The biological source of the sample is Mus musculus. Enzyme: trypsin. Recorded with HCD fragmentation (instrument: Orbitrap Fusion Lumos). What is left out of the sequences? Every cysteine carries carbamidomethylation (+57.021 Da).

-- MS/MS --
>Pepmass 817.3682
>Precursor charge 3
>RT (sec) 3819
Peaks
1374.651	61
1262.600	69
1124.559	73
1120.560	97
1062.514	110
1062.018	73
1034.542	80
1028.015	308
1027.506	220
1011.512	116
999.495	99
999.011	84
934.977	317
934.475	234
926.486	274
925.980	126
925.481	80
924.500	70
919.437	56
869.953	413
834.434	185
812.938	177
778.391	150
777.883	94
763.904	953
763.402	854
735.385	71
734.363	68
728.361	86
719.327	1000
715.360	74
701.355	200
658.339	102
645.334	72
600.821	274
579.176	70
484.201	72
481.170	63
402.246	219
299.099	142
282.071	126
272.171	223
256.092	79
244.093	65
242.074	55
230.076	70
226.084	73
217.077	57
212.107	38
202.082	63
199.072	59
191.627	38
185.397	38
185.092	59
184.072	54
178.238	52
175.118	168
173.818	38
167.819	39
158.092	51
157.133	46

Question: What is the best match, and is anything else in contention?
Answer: NDS[Phospho]GEENVPLDLTREPSDNLR - 0.99

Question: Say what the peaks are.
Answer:
m/z 175.118: y1
m/z 402.246: y3
m/z 701.355: y6
m/z 600.821: y10^2
m/z 658.339: y11^2
m/z 763.402: y13^2
m/z 812.938: y14^2
m/z 869.953: y15^2
m/z 934.475: y16^2
m/z 999.011: y17^2
m/z 1027.506: y18^2
m/z 230.076: b2
m/z 158.092: y1-NH3
m/z 925.481: y16-H2O^2
m/z 925.980: y16-NH3^2
m/z 1062.018: y19-H3PO4^2
m/z 299.099: b3-H3PO4
m/z 202.082: a2
m/z 763.904: y13^2 isotope
m/z 926.486: y16-NH3^2 isotope
m/z 934.977: y16^2 isotope
m/z 1028.015: y18^2 isotope
m/z 1062.514: y19-H3PO4^2 isotope

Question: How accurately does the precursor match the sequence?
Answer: The deviation from the calculated m/z of 817.3659 is +2.8 ppm.

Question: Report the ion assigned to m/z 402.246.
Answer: At m/z 402.246: y3, corresponding to the last 3 residues (NLR), charge 1+.